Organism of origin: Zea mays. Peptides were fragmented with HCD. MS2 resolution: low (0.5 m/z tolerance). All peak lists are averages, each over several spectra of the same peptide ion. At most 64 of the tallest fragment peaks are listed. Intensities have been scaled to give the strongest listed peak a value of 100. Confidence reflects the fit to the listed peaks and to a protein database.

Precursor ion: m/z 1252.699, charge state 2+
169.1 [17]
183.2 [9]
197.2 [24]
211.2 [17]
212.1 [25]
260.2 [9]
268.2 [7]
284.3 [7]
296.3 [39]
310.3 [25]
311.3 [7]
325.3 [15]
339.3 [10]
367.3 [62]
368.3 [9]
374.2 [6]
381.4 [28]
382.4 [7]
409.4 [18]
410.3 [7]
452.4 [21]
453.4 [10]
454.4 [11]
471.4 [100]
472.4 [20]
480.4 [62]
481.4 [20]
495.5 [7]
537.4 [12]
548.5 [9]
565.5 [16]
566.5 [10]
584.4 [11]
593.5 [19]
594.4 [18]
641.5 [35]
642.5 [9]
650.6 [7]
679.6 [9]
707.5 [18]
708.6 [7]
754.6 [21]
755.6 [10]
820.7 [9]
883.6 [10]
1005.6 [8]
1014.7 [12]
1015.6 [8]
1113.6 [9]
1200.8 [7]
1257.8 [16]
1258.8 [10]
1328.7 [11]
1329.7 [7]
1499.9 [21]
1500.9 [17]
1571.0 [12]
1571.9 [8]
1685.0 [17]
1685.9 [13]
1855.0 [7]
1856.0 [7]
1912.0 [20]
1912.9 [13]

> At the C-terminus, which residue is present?
It is lysine (K).

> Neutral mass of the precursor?
2503.383 Da, from (m/z − 1.00728) × 2.

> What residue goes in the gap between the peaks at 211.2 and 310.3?
The residue mass of valine (V) is 99.1, which matches the gap of 99.1.

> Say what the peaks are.
y2+ (260.2); y3+ (374.2); y4+ (471.4); y5+ (584.4); y6+ (641.5); y7+ (754.6); y8+ (883.6); y9+ (1014.7); y10+ (1113.6); y11+ (1200.8); y12+ (1257.8); y13+ (1328.7); y15+ (1499.9); y16+ (1571.0); y17+ (1685.0); y19+ (1855.0); y20+ (1912.0); b2+ (211.2); b3+ (310.3); b4+ (409.4); b5+ (480.4); b6+ (593.5); b7+ (650.6); b8+ (707.5); b9+ (820.7); b11+ (1005.6); y4-NH3+ (454.4); a2+ (183.2); a4+ (381.4); a5+ (452.4); a6+ (565.5); a8+ (679.6); b4+ 13C (410.3); y4+ 13C (472.4); b5+ 13C (481.4); y6+ 13C (642.5); b8+ 13C (708.6); y7+ 13C (755.6); y9+ 13C (1015.6); y12+ 13C (1258.8); y13+ 13C (1329.7); y15+ 13C (1500.9); y16+ 13C (1571.9); y17+ 13C (1685.9); y19+ 13C (1856.0); y20+ 13C (1912.9)

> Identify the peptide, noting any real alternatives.
LPVVAIGGINAGNAGSVMELGLPNLK
Conf.: 99%

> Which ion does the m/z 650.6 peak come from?
That peak, m/z 650.6, is b7+: the first 7 residues (LPVVAIG), charge 1+.

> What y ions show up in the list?
y2, y3, y4, y5, y6, y7, y8, y9, y10, y11, y12, y13, y15, y16, y17, y19 and y20.